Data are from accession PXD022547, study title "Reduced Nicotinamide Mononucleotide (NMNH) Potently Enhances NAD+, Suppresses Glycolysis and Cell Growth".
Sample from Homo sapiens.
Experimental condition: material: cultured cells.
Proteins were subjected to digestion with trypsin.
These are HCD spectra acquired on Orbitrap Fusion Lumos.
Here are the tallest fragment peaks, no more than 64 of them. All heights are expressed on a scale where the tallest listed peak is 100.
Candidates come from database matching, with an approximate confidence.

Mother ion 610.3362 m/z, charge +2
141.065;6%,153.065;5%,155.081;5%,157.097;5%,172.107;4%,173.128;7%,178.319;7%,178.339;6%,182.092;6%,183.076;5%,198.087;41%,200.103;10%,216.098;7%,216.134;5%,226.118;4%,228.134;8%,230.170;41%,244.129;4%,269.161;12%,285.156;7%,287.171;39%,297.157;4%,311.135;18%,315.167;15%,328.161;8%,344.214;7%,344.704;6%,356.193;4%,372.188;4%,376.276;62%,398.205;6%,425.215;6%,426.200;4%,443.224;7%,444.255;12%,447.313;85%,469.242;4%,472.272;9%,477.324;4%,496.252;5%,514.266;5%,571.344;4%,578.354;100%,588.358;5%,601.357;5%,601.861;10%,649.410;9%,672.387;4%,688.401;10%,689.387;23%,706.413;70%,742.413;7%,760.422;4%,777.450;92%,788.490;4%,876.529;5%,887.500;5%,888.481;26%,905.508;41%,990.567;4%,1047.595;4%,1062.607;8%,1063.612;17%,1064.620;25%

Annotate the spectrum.
b2-H2O = 141.065 | internal GV = 157.097 | internal QA-CO = 172.107 | b3-H2O = 198.087 | internal QA = 200.103 | b3 = 216.098 | internal SGV-H2O = 226.118 | internal VQ = 228.134 | whole tag = 230.170 | internal SGV = 244.129 | internal GVQ = 285.156 | a4 = 287.171 | b4-H2O = 297.157 | b4 = 315.167 | internal QAQ = 328.161 | internal GVQA = 356.193 | internal SGVQ = 372.188 | y1 = 376.276 | b5-H2O = 425.215 | b5-NH3 = 426.200 | b5 = 443.224 | y2 = 447.313 | b6-H2O = 496.252 | b6 = 514.266 | y3 = 578.354 | y4-H2O = 688.401 | y4-NH3 = 689.387 | y4 = 706.413 | y5-NH3 = 760.422 | y5 = 777.450 | y6-NH3 = 888.481 | y6 = 905.508

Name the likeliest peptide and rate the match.
ASGVQAQMAK[TMT6plex], probability 99%

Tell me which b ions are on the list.
b3, b4, b5 and b6.

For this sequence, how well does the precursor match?
Taking 610.3369 as the calculated m/z, the error equals -1.2 ppm.

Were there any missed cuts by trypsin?
No, none.